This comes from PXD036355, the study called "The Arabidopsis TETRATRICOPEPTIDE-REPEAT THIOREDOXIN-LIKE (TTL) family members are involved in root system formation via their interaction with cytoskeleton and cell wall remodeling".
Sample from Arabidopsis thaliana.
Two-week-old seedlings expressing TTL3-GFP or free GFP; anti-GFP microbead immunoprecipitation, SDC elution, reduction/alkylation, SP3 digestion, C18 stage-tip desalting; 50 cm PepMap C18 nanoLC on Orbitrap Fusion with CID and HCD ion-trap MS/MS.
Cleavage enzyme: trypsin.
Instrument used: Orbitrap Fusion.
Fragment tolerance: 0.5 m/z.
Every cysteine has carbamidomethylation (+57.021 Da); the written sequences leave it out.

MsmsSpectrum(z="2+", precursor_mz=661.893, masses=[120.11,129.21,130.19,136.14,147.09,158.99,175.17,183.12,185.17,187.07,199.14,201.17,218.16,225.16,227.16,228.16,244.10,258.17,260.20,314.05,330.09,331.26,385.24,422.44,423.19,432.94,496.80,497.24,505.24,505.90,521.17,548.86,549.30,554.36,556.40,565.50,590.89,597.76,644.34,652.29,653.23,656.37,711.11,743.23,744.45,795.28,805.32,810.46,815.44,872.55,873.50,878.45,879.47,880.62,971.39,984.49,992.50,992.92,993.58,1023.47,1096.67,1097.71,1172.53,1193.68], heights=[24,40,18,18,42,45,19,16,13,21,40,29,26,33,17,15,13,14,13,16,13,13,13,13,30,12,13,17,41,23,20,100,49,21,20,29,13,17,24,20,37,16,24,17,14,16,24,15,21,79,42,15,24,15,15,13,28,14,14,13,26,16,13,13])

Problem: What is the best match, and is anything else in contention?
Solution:
* LISHGGSLLNLAK (secure)

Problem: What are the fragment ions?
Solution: y_1-H2O = 129.21; y_1 = 147.09; a_2 = 199.14; y_2-NH3 = 201.17; y_2 = 218.16; b_2 = 227.16; y_3 = 331.26; y_10²⁺ = 505.24; y_11²⁺ = 548.86; b_7 = 652.29; prec-H2O²⁺ = 653.23; y_8 = 815.44; y_9 = 872.55; y_9 M+1 = 873.50; b_9 = 878.45; b_10 = 992.50; y_11 = 1096.67; y_11 M+1 = 1097.71

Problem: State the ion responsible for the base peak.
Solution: You are looking at y_11²⁺ at m/z 548.86, which corresponds to the last 11 residues (SHGGSLLNLAK), charge 2+.

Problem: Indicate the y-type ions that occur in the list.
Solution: y1, y2, y3, y8, y9, y10 and y11.

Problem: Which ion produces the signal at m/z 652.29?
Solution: The identity of the m/z 652.29 peak is b_7: the first 7 residues (LISHGGS), charge 1+.

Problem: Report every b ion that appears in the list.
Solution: b2, b7, b9 and b10.